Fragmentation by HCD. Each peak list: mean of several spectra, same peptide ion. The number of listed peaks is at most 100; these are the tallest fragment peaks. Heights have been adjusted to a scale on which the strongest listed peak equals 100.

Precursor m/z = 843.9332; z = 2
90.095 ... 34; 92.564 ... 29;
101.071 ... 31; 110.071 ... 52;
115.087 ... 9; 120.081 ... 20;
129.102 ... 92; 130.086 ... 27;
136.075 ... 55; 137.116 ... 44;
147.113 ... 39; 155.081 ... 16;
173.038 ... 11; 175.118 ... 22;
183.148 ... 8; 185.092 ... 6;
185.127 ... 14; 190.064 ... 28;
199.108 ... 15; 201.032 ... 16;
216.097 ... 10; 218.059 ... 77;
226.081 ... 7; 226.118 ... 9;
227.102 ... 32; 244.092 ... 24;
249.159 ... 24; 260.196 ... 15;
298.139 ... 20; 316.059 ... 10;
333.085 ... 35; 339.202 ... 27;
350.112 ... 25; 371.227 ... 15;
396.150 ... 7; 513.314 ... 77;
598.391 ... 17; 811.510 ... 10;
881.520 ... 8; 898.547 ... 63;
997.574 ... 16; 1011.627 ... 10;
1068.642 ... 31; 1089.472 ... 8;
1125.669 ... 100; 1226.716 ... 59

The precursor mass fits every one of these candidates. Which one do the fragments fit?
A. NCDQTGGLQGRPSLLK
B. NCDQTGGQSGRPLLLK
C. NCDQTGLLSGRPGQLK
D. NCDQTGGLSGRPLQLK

NCDQTGGLSGRPLQLK (D). Matched b and y ions stand at 9 for A, 8 for B, 7 for C and 12 for D.

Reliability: very strong
Assignments:
147.113 y1
260.196 y2
598.391 y5
811.510 y7
898.547 y8
1011.627 y9
1068.642 y10
1125.669 y11
1226.716 y12
218.059 b2
333.085 b3
1089.472 b11
129.102 y1-H2O
130.086 y1-NH3
371.227 y3-NH3
881.520 y8-NH3
201.032 b2-NH3
316.059 b3-NH3
190.064 a2
216.097 TGG internal
244.092 DQ internal
339.202 PLQ internal
101.071 immonium Q